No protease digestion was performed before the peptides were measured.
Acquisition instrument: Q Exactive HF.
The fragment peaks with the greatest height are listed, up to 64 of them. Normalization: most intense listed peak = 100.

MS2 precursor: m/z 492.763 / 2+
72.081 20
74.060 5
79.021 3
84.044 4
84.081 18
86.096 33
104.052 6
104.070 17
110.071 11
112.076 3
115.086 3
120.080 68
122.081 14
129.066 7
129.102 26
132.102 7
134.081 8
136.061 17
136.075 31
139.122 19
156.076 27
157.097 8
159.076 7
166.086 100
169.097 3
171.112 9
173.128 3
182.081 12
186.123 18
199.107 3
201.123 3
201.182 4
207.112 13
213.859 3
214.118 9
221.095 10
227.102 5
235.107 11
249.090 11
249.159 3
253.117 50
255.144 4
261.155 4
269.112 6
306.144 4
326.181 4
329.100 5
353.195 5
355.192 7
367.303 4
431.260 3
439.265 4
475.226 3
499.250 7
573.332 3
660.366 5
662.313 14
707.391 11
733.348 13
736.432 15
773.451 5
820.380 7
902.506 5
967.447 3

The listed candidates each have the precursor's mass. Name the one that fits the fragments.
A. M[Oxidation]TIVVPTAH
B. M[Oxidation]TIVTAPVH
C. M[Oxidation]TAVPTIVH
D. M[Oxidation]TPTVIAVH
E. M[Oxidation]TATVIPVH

The answer is M[Oxidation]TPTVIAVH, option D.

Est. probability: 0.99
Ions assigned:
- immonium V, 72.081
- immonium T, 74.060
- immonium L/I, 86.096
- immonium M, 104.052
- immonium H, 110.071
- y1, 156.076
- a2, 221.095
- b2, 249.090
- y2, 255.144
- y3, 326.181
- y4, 439.265
- y7, 736.432